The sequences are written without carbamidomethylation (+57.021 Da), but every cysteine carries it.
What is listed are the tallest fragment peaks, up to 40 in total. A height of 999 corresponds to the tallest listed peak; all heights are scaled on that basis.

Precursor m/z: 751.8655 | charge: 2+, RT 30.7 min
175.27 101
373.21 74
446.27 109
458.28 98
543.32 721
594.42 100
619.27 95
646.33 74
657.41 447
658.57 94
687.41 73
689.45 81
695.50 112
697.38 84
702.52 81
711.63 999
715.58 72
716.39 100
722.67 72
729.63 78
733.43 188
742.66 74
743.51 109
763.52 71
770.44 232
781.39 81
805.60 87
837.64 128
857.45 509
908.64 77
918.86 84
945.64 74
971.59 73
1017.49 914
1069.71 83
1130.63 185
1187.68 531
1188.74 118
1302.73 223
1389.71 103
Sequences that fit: {"LSN(deam)GLCSLNPGVDR": "near certain, 98%"}
Chemical formula: C61H103N19O23S | Calculated mass: 1501.7195 Da | Intensity explained: 66% | Order not fixed by the main ion series: G11-D13
Fragment annotation: 175.27 y1, 446.27 y4, 543.32 y5, 657.41 y6, 770.44 y7, 857.45 y8, 1017.49 y9, 1130.63 y10, 1187.68 y11, 594.42 y11²⁺, 1302.73 y12, 1389.71 y13, 695.50 y13²⁺, 373.21 b4, 646.33 b6, 733.43 b7, 716.39 b7-NH3, 458.28 a5, 658.57 y6 M+1, 1188.74 y11 M+1

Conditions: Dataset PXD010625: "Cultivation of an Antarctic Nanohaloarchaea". Sample details: run type: fraction series; organism: Candidatus Nanohaloarchaeum antarcticus with Halorubrum lacusprofundi (enrichment co-culture); material: cells (whole cell protein extract); extract: SDS-PAGE gel slice, in-gel trypsin digest; fraction: gel slice 95-175 kDa. Digestion was done with trypsin. Mass spectrometer used: Orbitrap Fusion Lumos. Fragment tolerance: 0.5 m/z.